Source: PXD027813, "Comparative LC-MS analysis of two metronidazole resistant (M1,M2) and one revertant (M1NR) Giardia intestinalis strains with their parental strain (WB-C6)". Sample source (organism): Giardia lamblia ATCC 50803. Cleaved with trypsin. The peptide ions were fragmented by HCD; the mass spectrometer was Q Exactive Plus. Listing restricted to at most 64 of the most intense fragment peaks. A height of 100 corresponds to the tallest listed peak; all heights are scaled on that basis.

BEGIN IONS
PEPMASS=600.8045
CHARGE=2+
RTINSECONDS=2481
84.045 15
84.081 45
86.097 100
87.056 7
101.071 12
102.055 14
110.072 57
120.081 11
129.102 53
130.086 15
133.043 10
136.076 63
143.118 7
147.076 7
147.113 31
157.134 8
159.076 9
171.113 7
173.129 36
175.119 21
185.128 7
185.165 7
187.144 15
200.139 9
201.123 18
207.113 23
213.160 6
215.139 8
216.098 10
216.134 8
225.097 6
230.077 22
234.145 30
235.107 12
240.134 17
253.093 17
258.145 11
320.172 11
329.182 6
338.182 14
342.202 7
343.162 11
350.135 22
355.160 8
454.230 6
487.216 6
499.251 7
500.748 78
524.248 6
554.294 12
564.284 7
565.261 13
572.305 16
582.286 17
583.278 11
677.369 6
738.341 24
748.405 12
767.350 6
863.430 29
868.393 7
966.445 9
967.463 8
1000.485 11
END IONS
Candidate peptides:
* SIHDALC(cam)AVSK - 99%
PTMs: carbamidomethylation on C7
Molecular formula: C50H85N15O17S
Calculated mass: 1199.5969 Da
Explained intensity: 60%
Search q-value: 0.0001
Neutral mass: 1199.594 Da
Order taken from the database: S1-I2, C7-A8
Peak labels: 84.081 imm. K-NH3 | 86.097 imm. L/I | 110.072 imm. H | 129.102 y1-H2O | 130.086 y1-NH3 | 133.043 imm. C(cam) | 143.118 int. AV-CO | 147.113 y1 | 157.134 int. AL-CO | 171.113 int. AV | 173.129 a2 | 185.128 int. AL | 201.123 b2 | 216.134 y2-H2O | 225.097 int. HD-CO | 234.145 y2 | 240.134 int. AVS-H2O | 253.093 int. HD | 258.145 int. AVS | 320.172 b3-H2O | 338.182 b3 | 500.748 y9²⁺ | 524.248 b5 | 564.284 y5 | 677.369 y6 | 748.405 y7 | 863.430 y8 | 868.393 b8 | 967.463 b9 | 1000.485 y9